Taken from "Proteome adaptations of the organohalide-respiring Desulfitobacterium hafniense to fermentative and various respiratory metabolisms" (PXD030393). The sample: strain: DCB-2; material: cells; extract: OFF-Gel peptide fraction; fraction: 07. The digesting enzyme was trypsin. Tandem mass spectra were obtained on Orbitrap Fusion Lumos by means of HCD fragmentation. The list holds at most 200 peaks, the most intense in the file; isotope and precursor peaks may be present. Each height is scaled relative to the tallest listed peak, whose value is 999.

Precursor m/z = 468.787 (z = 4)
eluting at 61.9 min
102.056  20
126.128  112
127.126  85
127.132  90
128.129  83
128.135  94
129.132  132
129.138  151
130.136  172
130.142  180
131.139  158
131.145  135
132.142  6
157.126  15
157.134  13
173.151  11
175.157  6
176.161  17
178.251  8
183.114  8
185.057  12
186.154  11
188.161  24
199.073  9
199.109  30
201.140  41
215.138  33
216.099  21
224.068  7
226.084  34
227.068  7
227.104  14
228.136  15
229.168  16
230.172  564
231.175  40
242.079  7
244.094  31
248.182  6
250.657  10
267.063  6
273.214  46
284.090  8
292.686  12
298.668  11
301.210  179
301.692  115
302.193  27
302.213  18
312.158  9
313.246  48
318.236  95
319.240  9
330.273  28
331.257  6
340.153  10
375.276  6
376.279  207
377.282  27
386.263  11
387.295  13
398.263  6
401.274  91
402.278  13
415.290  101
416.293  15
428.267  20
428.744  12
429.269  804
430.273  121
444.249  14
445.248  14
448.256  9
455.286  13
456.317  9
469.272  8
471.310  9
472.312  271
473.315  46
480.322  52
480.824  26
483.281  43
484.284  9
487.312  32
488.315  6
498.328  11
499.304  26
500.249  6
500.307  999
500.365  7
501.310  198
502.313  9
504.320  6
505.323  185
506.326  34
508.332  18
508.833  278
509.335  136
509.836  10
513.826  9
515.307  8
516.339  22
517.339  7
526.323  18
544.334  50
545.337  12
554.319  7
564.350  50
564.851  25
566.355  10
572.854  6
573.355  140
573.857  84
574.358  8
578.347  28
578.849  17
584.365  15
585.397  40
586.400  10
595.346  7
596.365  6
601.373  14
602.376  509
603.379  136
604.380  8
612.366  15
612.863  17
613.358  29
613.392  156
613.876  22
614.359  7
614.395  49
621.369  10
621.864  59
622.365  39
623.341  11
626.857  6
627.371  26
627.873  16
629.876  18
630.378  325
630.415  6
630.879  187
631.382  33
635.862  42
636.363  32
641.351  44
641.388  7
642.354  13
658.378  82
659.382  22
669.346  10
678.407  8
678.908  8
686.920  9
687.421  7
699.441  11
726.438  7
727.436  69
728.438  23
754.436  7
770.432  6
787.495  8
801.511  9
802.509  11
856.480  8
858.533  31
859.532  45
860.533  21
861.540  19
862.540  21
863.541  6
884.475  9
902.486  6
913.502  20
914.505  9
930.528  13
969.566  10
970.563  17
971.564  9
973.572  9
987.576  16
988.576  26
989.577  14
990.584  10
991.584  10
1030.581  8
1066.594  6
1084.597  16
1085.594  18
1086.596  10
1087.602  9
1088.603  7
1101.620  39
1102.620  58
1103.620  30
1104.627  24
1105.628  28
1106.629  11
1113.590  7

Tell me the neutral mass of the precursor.
Using (m/z − 1.00728) × 4, the mass is 1871.119 Da.

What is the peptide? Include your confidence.
(+229.16)-AQALNEGK(+229.16)PEK(+229.16) 99%

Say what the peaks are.
102.056 [immonium E] | 126.128 [reporter] | 127.126 [reporter] | 127.132 [reporter] | 128.129 [reporter] | 128.135 [reporter] | 129.132 [reporter] | 129.138 [reporter] | 130.136 [reporter] | 130.142 [reporter] | 131.139 [reporter] | 131.145 [reporter] | 132.142 [reporter isotope] | 199.109 [int. PE-CO] | 216.099 [int. NE-CO] | 226.084 [int. NE-H2O] | 227.104 [int. PE] | 228.136 [int. LN] | 230.172 [tag ion] | 231.175 [tag ion isotope] | 244.094 [int. NE] | 273.214 [a1] | 292.686 [y3-H2O++] | 301.210 [b1] | 301.692 [y3++] | 302.193 [y3++ isotope] | 302.213 [b1 isotope] | 376.279 [y1] | 377.282 [y1 isotope] | 387.295 [int. GK(+229.16)-CO] | 401.274 [a2] | 402.278 [a2 isotope] | 415.290 [int. GK(+229.16)] | 416.293 [int. GK(+229.16) isotope] | 429.269 [b2] | 430.273 [b2 isotope] | 472.312 [a3] | 473.315 [a3 isotope] | 480.322 [y4++] | 480.824 [y4++ isotope] | 483.281 [b3-NH3] | 484.284 [b3-NH3 isotope] | 487.312 [y2-H2O] | 488.315 [y2-H2O isotope] | 500.307 [b3] | 501.310 [b3 isotope] | 502.313 [b3 2nd isotope] | 505.323 [y2] | 506.326 [y2 isotope] | 508.833 [y5++] | 509.335 [y5++ isotope] | 509.836 [y5++ 2nd isotope] | 526.323 [int. EGK(+229.16)-H2O] | 544.334 [int. EGK(+229.16)] | 545.337 [int. EGK(+229.16) isotope] | 564.350 [y6-H2O++] | 564.851 [y6-H2O++ isotope] | 573.355 [y6++] | 573.857 [y6++ isotope] | 574.358 [y6++ 2nd isotope] | 584.365 [y3-H2O] | 585.397 [a4] | 586.400 [a4 isotope] | 596.365 [b4-NH3] | 602.376 [y3] | 603.379 [y3 isotope] | 604.380 [y3 2nd isotope] | 613.392 [b4] | 614.395 [b4 isotope] | 621.369 [y7-H2O++] | 621.864 [y7-NH3++] | 622.365 [y7-NH3++ isotope] | 627.371 [b8-NH3++] | 627.873 [b8-NH3++ isotope] | 630.378 [y7++] | 630.879 [y7++ isotope] | 631.382 [y7++ 2nd isotope] | 641.388 [int. EGK(+229.16)P] | 658.378 [int. NEGK(+229.16)] | 659.382 [int. NEGK(+229.16) isotope] | 678.407 [y8-NH3++] | 678.908 [y8-NH3++ isotope] | 686.920 [y8++] | 687.421 [y8++ isotope] | 699.441 [a5] | 727.436 [b5] | 728.438 [b5 isotope] | 856.480 [b6] | 913.502 [b7] | 914.505 [b7 isotope]

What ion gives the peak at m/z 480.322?
That peak, m/z 480.322, is y4++: the last 4 residues (KPEK), charge 2+.

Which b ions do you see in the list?
b1, b2, b3, b4, b5, b6 and b7.